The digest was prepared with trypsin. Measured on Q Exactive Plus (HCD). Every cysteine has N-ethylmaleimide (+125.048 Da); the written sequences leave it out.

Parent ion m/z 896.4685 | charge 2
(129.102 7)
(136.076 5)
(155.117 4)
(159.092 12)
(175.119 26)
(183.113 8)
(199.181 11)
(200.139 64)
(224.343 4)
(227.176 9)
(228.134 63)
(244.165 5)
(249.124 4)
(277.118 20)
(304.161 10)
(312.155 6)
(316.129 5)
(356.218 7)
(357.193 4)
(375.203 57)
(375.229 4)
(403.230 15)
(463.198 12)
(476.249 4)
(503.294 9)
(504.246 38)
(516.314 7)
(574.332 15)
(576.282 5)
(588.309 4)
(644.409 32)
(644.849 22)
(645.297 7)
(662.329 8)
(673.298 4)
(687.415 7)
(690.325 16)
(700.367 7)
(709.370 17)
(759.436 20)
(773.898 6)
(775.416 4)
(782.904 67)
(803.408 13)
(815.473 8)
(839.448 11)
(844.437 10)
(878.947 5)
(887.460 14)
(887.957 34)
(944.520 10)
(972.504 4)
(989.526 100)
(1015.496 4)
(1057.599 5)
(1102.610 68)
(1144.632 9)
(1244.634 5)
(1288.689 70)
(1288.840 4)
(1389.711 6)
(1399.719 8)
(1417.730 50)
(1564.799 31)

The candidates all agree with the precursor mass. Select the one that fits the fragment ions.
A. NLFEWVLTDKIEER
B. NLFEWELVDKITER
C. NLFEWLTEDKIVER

The answer is NLFEWLTEDKIVER, option C. Matched b and y ions: 14 for A, 14 for B and 21 for C.

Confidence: 99%
Peak annotations: 159.092 is imm W, 175.119 is y1, 200.139 is a2, 228.134 is b2, 249.124 is internal FE-CO, 277.118 is internal FE, 304.161 is y2, 316.129 is internal EW, 357.193 is b3-H2O, 375.203 is b3, 403.230 is y3, 463.198 is internal FEW, 476.249 is a4, 504.246 is b4, 516.314 is y4, 576.282 is internal LFEW, 644.409 is y5, 644.849 is y10²⁺, 662.329 is a5, 673.298 is b5-NH3, 690.325 is b5, 700.367 is y11-H2O²⁺, 709.370 is y11²⁺, 759.436 is y6, 773.898 is y12-H2O²⁺, 775.416 is a6, 782.904 is y12²⁺, 803.408 is b6, 839.448 is y13²⁺, 887.460 is precursor-H2O²⁺, 887.957 is precursor-NH3²⁺, 972.504 is y8-NH3, 989.526 is y8, 1015.496 is b8-H2O, 1102.610 is y9, 1288.689 is y10, 1389.711 is b11, 1399.719 is y11-H2O, 1417.730 is y11, 1564.799 is y12